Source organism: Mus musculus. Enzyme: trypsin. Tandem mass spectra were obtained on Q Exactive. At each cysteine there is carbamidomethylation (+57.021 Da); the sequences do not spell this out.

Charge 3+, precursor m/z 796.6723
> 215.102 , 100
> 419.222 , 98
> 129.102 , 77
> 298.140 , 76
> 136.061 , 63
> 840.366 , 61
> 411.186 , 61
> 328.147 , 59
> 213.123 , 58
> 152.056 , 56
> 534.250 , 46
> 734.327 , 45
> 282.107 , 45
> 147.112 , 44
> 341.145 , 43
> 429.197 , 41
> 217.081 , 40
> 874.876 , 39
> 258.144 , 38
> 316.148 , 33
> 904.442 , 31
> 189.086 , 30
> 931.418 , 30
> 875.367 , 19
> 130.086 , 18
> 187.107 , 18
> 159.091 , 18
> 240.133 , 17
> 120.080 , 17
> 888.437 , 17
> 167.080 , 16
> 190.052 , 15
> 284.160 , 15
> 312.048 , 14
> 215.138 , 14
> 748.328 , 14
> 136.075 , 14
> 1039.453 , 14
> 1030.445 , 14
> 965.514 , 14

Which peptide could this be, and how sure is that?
{"(ac)-AVDTLS(ph)PDWDFDRVDDGSQK": 0.99}

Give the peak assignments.
y1	147.11
y4	419.22
y5	534.25
y8	904.44
y12++	734.33
y14++	840.37
b2	213.12
b3	328.15
b4	429.20
y1-H2O	129.10
y1-NH3	130.09
y2-NH3	258.14
y15-H3PO4++	874.88
y16-H3PO4++	931.42
y18-H3PO4++	1039.45
b4-H2O	411.19
int(VD-CO)	187.11
int(DT-CO)	189.09
int(VD)	215.10
int(TL)	215.14
int(DT)	217.08
int(VDT-H2O)	298.14
int(VDT)	316.15
imm F	120.08
imm W	159.09

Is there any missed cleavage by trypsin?
1; cleavage was missed after R13.

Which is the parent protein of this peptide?
WASH complex subunit 4 (Washc4, Q3UMB9), residues 2 to 21.

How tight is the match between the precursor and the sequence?
The calculated m/z is 796.6724, so the error is -0.2 ppm.

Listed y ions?
y1, y4, y5, y8, y12 and y14.